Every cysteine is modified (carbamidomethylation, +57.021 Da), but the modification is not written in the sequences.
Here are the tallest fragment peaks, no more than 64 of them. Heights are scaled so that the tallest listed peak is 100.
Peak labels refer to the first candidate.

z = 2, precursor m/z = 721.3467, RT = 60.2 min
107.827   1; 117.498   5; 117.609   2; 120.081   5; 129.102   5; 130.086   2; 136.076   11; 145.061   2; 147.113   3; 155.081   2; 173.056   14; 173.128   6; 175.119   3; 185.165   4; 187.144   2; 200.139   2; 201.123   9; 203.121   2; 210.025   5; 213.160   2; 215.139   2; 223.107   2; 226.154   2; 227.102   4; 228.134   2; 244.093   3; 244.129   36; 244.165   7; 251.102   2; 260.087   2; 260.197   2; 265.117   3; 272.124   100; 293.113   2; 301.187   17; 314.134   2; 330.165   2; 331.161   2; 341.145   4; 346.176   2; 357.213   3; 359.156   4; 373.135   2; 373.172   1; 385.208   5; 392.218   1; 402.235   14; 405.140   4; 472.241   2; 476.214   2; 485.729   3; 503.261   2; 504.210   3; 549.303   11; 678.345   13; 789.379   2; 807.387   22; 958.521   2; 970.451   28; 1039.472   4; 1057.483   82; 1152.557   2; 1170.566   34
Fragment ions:
y1+: 147.113
y2+: 244.165
y3+: 301.187
y4+: 402.235
y5+: 549.303
y6+: 678.345
y7+: 807.387
y8+: 970.451
y8++: 485.729
y9+: 1057.483
y10+: 1170.566
b2+: 173.056
b3+: 272.124
b4+: 385.208
b5+: 472.241
y1-H2O+: 129.102
y1-NH3+: 130.086
y2-H2O+: 226.154
y6-NH3++: 331.161
y7-H2O+: 789.379
y9-H2O+: 1039.472
y10-H2O+: 1152.557
a2+: 145.061
a3+: 244.129
a4+: 357.213
int GP: 155.081
int IS-CO: 173.128
int VI-CO: 185.165
int IS: 201.123
int VI: 213.160
int SY-CO: 223.107
int SY: 251.102
int YE-CO: 265.117
int YE: 293.113
imm(F): 120.081
imm(Y): 136.076
Putative peptide: DGVISYEEFTGPK (almost certain, 99%)
PTMs: none
Monoisotopic mass: 1440.6773 Da
Mass error: +1.1 ppm
Intensity explained: 87%
Order not shown by the fragments: D1-G2

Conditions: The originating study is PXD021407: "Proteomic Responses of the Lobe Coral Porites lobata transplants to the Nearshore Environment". Sample organism: Porites lobata. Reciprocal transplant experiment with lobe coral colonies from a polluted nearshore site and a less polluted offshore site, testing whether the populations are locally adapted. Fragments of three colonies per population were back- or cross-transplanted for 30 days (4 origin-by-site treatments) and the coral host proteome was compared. Recorded for this sample: material: coral fragment; extract: host S9 post-mitochondrial protein fraction, tryptic digest. Proteolysis was carried out with trypsin. Instrument used: Q Exactive. Fragmentation used: HCD.